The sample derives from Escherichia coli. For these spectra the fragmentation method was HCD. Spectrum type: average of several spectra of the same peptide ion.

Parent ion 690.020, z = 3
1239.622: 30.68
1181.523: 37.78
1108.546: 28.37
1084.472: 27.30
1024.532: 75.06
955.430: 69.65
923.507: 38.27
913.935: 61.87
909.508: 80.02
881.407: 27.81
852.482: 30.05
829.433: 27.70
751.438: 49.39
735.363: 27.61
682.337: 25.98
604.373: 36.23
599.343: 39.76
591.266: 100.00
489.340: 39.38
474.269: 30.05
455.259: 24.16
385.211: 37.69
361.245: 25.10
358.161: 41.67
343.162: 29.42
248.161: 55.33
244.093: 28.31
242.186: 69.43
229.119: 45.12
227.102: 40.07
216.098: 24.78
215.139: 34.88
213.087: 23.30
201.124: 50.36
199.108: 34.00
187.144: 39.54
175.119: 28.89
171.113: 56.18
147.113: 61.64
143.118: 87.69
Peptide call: LKDLETQ[Deamidated]SQDGTFDKLTK - secure, 98%
Modifications: deamidation on Q7
Chemical formula: C89H146N22O34
Stretches of unproven order: L1-K2, D3-E5, T6-Q7, S8-Q9
Assigned peaks:
y1	147.11
y2	248.16
y3	361.25
y4	489.34
y5	604.37
y6	751.44
y7	852.48
y8	909.51
y8(2+)	455.26
y9	1024.53
y11	1239.62
y13(2+)	735.36
y16(2+)	913.94
b2	242.19
b5	599.34
b7	829.43
internal LT-28	187.14
internal DL-28	201.12
internal LT	215.14
internal SQ	216.10
internal DL	229.12
internal QD	244.09
internal DLE	358.16